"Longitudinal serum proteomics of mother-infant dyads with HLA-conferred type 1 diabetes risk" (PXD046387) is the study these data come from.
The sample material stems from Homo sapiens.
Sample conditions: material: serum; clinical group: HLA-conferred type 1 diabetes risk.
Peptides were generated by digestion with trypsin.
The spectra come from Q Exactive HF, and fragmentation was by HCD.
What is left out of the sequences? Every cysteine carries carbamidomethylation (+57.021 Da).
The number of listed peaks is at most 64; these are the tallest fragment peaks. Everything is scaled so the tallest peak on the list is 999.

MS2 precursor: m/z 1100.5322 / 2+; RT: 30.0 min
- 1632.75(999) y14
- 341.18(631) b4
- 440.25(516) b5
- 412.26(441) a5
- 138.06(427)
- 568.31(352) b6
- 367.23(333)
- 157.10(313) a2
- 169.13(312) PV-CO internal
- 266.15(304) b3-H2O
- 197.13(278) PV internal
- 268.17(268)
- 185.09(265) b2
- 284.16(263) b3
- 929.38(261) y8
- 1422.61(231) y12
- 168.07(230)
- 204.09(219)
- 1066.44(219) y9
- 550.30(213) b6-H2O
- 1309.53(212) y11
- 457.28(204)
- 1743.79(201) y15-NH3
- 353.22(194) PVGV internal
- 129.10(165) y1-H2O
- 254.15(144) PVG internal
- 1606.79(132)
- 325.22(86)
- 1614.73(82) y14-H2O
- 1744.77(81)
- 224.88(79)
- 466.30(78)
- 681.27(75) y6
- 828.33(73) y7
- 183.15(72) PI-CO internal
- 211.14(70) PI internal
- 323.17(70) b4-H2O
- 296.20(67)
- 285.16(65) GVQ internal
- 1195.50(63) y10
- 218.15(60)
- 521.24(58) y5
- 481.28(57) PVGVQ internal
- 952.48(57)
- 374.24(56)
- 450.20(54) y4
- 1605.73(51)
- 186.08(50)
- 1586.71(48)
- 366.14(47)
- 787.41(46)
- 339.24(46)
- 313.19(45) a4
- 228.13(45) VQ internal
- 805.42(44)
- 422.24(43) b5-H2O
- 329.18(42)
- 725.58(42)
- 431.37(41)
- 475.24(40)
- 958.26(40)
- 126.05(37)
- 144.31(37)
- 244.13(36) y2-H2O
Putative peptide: SPVGVQPILNEHTFCAGMS(fo)K (confidence 0.85) or something unlisted (confidence 0.15)
Theoretical neutral mass: 2199.0453 Da
Matched intensity: 71%
Bonds covered: 14 of 19
Protein match: Haptoglobin (HP, P00738)
Position in protein: 326-345
Organism: Homo sapiens
Neutral mass: 2199.050 Da